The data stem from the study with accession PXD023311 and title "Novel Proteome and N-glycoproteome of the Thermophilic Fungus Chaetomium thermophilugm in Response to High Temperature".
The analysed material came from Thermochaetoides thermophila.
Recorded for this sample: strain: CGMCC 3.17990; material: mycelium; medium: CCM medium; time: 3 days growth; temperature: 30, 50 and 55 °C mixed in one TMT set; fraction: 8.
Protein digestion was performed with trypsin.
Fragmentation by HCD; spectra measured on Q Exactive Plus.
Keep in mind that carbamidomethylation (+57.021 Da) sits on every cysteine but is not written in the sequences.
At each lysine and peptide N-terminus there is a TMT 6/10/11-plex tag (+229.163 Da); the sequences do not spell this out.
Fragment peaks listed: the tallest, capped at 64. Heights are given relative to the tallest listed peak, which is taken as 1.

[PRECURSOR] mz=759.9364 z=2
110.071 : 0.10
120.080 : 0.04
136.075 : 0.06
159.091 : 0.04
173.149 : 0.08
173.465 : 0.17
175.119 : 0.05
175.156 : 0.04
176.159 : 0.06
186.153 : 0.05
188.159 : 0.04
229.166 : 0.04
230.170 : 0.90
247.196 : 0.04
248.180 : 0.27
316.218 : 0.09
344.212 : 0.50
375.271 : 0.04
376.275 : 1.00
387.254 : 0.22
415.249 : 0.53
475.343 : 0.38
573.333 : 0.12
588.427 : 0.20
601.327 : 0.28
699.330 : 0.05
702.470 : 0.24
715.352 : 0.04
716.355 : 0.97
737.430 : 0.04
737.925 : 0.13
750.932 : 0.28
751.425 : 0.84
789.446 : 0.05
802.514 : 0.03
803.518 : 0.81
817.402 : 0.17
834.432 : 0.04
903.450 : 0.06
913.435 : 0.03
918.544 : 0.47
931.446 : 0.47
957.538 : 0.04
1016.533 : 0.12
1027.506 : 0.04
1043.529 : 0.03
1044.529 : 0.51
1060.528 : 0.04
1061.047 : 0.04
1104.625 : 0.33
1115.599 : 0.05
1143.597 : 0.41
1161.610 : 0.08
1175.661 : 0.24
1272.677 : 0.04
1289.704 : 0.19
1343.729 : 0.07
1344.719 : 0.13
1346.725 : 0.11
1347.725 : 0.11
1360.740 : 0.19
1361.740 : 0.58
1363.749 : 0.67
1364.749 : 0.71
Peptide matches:
1. NAWDTNLVK (prob. 0.99)
Bond coverage: 8 of 8 | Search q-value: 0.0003 | Organism: Chaetomium thermophilum | Order not shown by the fragments: none
Matched peaks:
376.275 y1 +K
475.343 y2 +V
588.427 y3 +L
702.470 y4 +N
803.518 y5 +T
918.544 y6 +D
1104.625 y7 +W
1175.661 y8 +A
344.212 b1 +N
415.249 b2 +A
601.327 b3 +W
716.355 b4 +D
817.402 b5 +T
931.446 b6 +N
1044.529 b7 +L
1143.597 b8 +V
699.330 b4-NH3
913.435 b6-H2O
1027.506 b7-NH3
316.218 a1
387.254 a2
573.333 a3
903.450 a6
1016.533 a7
1115.599 a8
750.932 precursor-H2O^2
751.425 precursor-NH3^2
159.091 imm(W)
230.170 intact tag